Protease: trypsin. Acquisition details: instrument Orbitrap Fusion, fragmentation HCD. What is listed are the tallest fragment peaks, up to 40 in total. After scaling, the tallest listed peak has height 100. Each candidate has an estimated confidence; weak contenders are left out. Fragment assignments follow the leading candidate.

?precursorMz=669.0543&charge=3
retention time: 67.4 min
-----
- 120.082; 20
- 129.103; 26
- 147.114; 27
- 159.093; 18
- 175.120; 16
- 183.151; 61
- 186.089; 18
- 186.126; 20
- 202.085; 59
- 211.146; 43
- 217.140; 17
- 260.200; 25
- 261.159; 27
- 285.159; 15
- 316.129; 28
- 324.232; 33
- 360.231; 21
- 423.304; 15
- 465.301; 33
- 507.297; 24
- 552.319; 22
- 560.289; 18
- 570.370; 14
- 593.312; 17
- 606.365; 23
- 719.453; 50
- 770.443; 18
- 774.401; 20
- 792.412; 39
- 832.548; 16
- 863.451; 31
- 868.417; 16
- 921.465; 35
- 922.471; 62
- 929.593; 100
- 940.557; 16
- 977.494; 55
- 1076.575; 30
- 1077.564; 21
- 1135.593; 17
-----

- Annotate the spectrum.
  y8 (929.593), PI-CO internal (183.151), b10 (977.494), y6 (719.453), PI internal (211.146), b8 (792.412), PII internal (324.232), y8++ (465.301), b9 (863.451), b11 (1076.575), y2 (261.159), y1 (147.114), y1-H2O (129.103), y4 (507.297), y5 (606.365), y3 (360.231), b8-H2O (774.401), imm(F) (120.082), AN internal (186.089), b6 (593.312), y7 (832.548), ANV internal (285.159), VPII internal (423.304), PIIVF internal (570.370)

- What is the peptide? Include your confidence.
  EAIAHAQAANVPIIVFVNK
P(correct): 0.99
Alternative assignments: none

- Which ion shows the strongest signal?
  m/z 929.593 represents y8, namely the last 8 residues (PIIVFVNK), charge 1+.

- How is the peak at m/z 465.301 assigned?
  m/z: 465.301 | Ion: y8++ | Description: the last 8 residues (PIIVFVNK), charge 2+

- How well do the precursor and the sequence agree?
  The calculated m/z equals 669.0458; accordingly, the error equals +12.7 ppm.